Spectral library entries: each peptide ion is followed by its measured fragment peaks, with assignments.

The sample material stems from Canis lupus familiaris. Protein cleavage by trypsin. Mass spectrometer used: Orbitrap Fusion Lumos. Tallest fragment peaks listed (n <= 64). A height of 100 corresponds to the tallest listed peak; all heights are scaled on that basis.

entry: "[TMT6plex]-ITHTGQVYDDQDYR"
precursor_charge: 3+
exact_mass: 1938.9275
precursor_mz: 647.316
data:
  110.071: 9  # imm(H)
  136.075: 14  # imm(Y)
  159.091: 6
  173.149: 6
  175.119: 17  # y1
  186.153: 4
  190.111: 14
  230.170: 24  # tag ion
  248.181: 6
  273.213: 5
  277.186: 23
  291.184: 18  # b3^2+
  315.260: 7  # a1
  317.203: 5
  318.705: 11
  321.155: 7  # y2-NH3
  325.986: 5
  332.702: 9  # b4-H2O^2+
  338.182: 56  # y2
  341.708: 13  # b4^2+
  343.254: 11  # b1
  347.215: 8
  361.214: 9  # b5-H2O^2+
  364.433: 4
  369.726: 8
  376.276: 13
  378.732: 23
  420.251: 14
  425.243: 12  # b6-H2O^2+
  426.293: 7  # b2-H2O
  444.302: 32  # b2
  460.777: 7
  462.146: 5
  464.146: 5
  469.786: 7
  483.265: 6
  498.288: 6
  553.366: 8  # a3
  581.267: 18  # y4
  581.363: 13  # b3
  585.303: 8
  615.357: 100
  619.376: 5
  630.405: 5
  639.844: 5
  641.350: 7
  696.299: 10  # y5
  709.385: 11
  770.381: 5
  811.322: 12  # y6
  832.430: 5
  867.476: 6
  867.489: 30  # b6
  874.505: 5
  892.476: 5
  974.387: 28  # y7
  982.455: 15
  1073.461: 9  # y8
  1074.592: 5
  1139.443: 9
  1258.536: 6  # y10
  1293.350: 5
  1552.368: 5
  1784.933: 11
P(correct): 0.99

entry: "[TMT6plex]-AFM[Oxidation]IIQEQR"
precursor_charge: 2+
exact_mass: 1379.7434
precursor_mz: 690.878
data:
  103.185: 2
  108.519: 2
  108.696: 2
  110.071: 2
  116.226: 2
  121.962: 2
  124.625: 3
  148.543: 2
  158.066: 2
  168.991: 2
  175.119: 7  # y1
  183.597: 2
  188.159: 3
  191.049: 7
  195.079: 14
  195.088: 3
  230.170: 32  # tag ion
  235.098: 5
  240.098: 5
  254.684: 3
  259.677: 3
  273.213: 10  # a1
  286.150: 4  # y2-NH3
  301.207: 13  # b1
  303.177: 15  # y2
  312.783: 3
  334.847: 3
  363.046: 3
  376.275: 8
  379.244: 3
  420.281: 19  # a2
  448.276: 10  # b2
  460.796: 3
  474.338: 8
  503.311: 3
  523.872: 4
  531.312: 10  # b3-CH4SO
  560.279: 5  # y4
  590.386: 4
  595.310: 5  # b3
  597.407: 4
  626.621: 3
  628.305: 7
  630.849: 8
  644.396: 13  # b4-CH4SO
  658.881: 100  # precursor-CH4SO^2+
  681.877: 4  # precursor-H2O^2+
  683.370: 6
  693.373: 4
  708.396: 7  # b4
  741.393: 3
  757.482: 9  # b5-CH4SO
  786.450: 6  # y6
  821.480: 4  # b5
  869.486: 8  # y7-CH4SO
  885.549: 7
  947.672: 4
  983.741: 4
  1014.585: 6  # b7-CH4SO
  1016.557: 12  # y8-CH4SO
  1087.594: 5
  1158.631: 11
  1161.640: 13
  1206.145: 4
P(correct): 0.99

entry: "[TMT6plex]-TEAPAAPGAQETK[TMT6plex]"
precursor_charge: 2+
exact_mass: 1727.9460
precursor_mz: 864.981
data:
  101.482: 12
  112.137: 16
  112.928: 15
  143.188: 16
  143.609: 18
  147.946: 20
  147.955: 30
  147.964: 51
  147.974: 95
  147.983: 50
  147.993: 26
  159.346: 18
  171.289: 21
  189.321: 21
  193.743: 18
  194.813: 18
  206.670: 20
  230.170: 60  # tag ion
  242.637: 20
  257.181: 20
  347.841: 23
  376.277: 32  # y1
  426.062: 23
  460.260: 68  # b2
  477.325: 28  # y2
  531.298: 55  # b3
  574.733: 23
  699.383: 37  # b5
  770.429: 32  # b6
  912.937: 27
  959.539: 100  # y7
  1030.572: 31  # y8
  1198.662: 42  # y10
  1429.808: 30
  1705.066: 26
P(correct): 0.99

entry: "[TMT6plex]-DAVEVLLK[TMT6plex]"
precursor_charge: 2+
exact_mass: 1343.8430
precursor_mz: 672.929
data:
  105.134: 4
  109.381: 4
  109.508: 4
  109.859: 4
  110.071: 6
  113.875: 5
  147.972: 100
  150.569: 6
  158.054: 7
  159.092: 9
  163.354: 7
  169.228: 6
  173.150: 8
  188.159: 7
  188.888: 7
  230.158: 7
  230.170: 80  # tag ion
  239.203: 6
  280.673: 9
  306.392: 7
  313.175: 11
  345.197: 45  # b1
  376.275: 85  # y1
  388.241: 11  # a2
  416.234: 44  # b2
  487.307: 13  # a3
  489.360: 34  # y2
  508.262: 13
  515.304: 30  # b3
  560.340: 13
  578.352: 12
  595.294: 21
  602.444: 29  # y3
  616.350: 19  # a4
  638.335: 19
  644.346: 77  # b4
  649.390: 11
  663.921: 13  # precursor-H2O^2+
  666.331: 31
  701.513: 31  # y4
  715.424: 10
  743.415: 55  # b5
  820.440: 9
  828.503: 9  # a6
  830.554: 25  # y5
  856.498: 57  # b6
  884.517: 9
  969.574: 13  # b7
  1000.652: 21  # y7
  1115.689: 12
  1186.721: 18
  1189.736: 15
  1190.735: 43
P(correct): 0.99

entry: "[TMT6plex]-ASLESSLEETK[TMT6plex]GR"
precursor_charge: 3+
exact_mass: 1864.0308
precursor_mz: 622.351
data:
  108.950: 6
  110.071: 9
  159.258: 7
  173.128: 9
  175.119: 13  # y1
  178.286: 9
  186.152: 7
  230.169: 100  # tag ion
  245.639: 7
  248.180: 16
  272.191: 9
  301.244: 9
  315.892: 8
  335.162: 7
  345.728: 11  # y4^2+
  376.275: 32
  380.615: 7
  388.238: 10  # b2
  445.055: 7
  452.199: 6
  463.363: 39
  473.326: 11  # a3
  487.271: 11
  489.359: 19
  490.322: 11
  501.321: 12  # b3
  525.780: 18
  572.353: 7
  575.811: 9
  588.428: 21
  589.813: 14
  602.373: 8  # a4
  604.308: 7
  607.676: 11
  616.344: 32  # precursor-H2O^3+
  618.345: 18  # y9^2+
  630.362: 18  # b4
  673.417: 8  # y4-NH3
  717.396: 10  # b5
  739.410: 11  # y11^2+
  740.827: 7
  752.592: 7
  753.396: 9
  786.414: 14  # b6-H2O
  804.427: 20  # b6
  819.484: 20  # y5
  837.950: 8
  846.951: 27
  849.508: 7
  869.490: 8
  917.505: 8  # b7
  931.505: 15  # y6-NH3
  948.529: 7  # y6
  1046.555: 9  # b8
  1089.600: 12
  1481.730: 8
  1515.791: 7
  1554.804: 18
  1557.793: 9
  1564.832: 18  # y12
  1634.897: 7
  1689.909: 14
  1707.922: 15
  1709.915: 93
P(correct): 0.99